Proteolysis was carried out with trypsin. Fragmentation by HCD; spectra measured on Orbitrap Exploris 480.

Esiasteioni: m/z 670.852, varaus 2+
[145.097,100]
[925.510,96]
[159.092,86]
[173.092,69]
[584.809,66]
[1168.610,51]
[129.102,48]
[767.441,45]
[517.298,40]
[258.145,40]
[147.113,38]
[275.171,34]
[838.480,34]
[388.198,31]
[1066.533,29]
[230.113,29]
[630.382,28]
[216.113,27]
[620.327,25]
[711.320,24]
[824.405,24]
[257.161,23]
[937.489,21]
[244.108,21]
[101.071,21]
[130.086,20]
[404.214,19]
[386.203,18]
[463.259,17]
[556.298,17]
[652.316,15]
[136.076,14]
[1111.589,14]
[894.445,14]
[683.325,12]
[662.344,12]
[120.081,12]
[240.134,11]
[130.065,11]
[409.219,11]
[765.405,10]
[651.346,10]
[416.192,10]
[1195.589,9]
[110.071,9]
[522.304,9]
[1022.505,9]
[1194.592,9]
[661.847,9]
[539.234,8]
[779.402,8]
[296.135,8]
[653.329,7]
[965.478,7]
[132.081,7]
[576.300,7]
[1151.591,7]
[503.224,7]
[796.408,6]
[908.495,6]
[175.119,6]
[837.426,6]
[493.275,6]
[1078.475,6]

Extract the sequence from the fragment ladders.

The precursor ion (m/z 670.852, charge 2+) has a neutral mass of 1339.689 Da.

Here is the y series, read from the C-terminus and starting from water plus a proton (19.018):
y1 147.113: +128.095 = K
y2 275.171: +128.058 = Q
y3 404.214: +129.043 = E
y4 517.298: +113.084 = L/I
y5 630.382: +113.084 = L/I
y6 767.441: +137.059 = H
y7 838.480: +71.039 = A
y8 925.510: +87.030 = S
y9 1111.589: +186.079 = W
y10 1168.610: +57.021 = G
MH+ exceeds the last y ion by 172.09, corresponding to maybe A + T; order not shown

b series (read from the N-terminus; start 1.007, a proton):
b2 173.092: +172.085 = maybe A + T; order not shown
b3 230.113: +57.021 = G
b4 416.192: +186.079 = W
b5 503.224: +87.032 = S
b7 711.320: +208.096 = maybe A + H; order not shown
b8 824.405: +113.085 = L/I
b9 937.489: +113.084 = L/I
b10 1066.533: +129.044 = E
b11 1194.592: +128.059 = Q
(MH+ - H2O) less the final b ion: 128.09 = K

What the steps support is [gap 172.085]GWSAHLLEQK; they leave the rest open. I and L are not distinguished.

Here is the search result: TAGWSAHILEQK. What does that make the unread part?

172.085 Da is TA, whose residues add up to 172.085.
The whole peptide comes to 1339.688 Da, against 1339.689 measured.

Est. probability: 0.99
Peaks accounted for:
a2: 145.097
y8: 925.510
W immonium: 159.092
b2: 173.092
y10++: 584.809
y10: 1168.610
y1-H2O: 129.102
y6: 767.441
y4: 517.298
y2-NH3: 258.145
y1: 147.113
y2: 275.171
y7: 838.480
a4: 388.198
b10: 1066.533
b3: 230.113
y5: 630.382
int(GW-CO): 216.113
y11++: 620.327
b7: 711.320
b8: 824.405
y2-H2O: 257.161
b9: 937.489
int(GW): 244.108
Q immonium: 101.071
y1-NH3: 130.086
y3: 404.214
y3-H2O: 386.203
y8++: 463.259
y9++: 556.298
y9: 1111.589
a7: 683.325
precursor-NH3++: 662.344
int(SAHI): 409.219
b4: 416.192
b11 iso1: 1195.589
H immonium: 110.071
b11: 1194.592
precursor-H2O++: 661.847
int(SAH): 296.135
y10-NH3++: 576.300
y10-NH3: 1151.591
b5: 503.224
a8: 796.408
int(HILE): 493.275